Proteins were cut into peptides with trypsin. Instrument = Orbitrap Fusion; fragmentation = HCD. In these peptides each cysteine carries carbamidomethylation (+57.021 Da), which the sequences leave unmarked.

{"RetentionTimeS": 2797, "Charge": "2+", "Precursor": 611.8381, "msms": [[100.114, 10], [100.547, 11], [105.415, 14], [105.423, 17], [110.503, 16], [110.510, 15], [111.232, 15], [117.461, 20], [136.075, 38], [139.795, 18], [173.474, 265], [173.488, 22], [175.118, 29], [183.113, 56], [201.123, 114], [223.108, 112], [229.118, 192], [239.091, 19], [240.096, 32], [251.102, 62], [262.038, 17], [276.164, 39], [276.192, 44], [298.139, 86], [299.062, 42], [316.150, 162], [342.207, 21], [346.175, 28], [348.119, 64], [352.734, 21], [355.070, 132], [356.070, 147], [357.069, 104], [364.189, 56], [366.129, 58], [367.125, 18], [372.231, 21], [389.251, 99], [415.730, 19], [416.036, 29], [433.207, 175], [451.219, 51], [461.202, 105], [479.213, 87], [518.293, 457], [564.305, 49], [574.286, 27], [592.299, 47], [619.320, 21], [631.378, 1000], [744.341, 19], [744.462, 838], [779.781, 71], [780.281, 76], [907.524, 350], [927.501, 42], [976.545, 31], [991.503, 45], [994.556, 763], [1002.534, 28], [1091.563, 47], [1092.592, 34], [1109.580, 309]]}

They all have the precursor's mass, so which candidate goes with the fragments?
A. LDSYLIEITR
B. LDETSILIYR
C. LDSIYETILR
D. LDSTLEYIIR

Choice A, LDSYLIEITR. Match counts for b and y ions: 13 for A, 4 for B, 8 for C and 6 for D.

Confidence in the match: confident
Assigned peaks: 136.075: imm(Y); 175.118: y1+; 201.123: a2+; 223.108: int SY-CO; 229.118: b2+; 251.102: int SY; 276.164: y2+; 298.139: b3-H2O+; 316.150: b3+; 346.175: int SYL-H2O; 348.119: int DSY-H2O; 364.189: int SYL; 366.129: int DSY; 389.251: y3+; 451.219: a4+; 461.202: b4-H2O+; 479.213: b4+; 518.293: y4+; 564.305: a5+; 574.286: b5-H2O+; 592.299: b5+; 631.378: y5+; 744.462: y6+; 907.524: y7+; 976.545: y8-H2O+; 994.556: y8+; 1091.563: y9-H2O+; 1109.580: y9+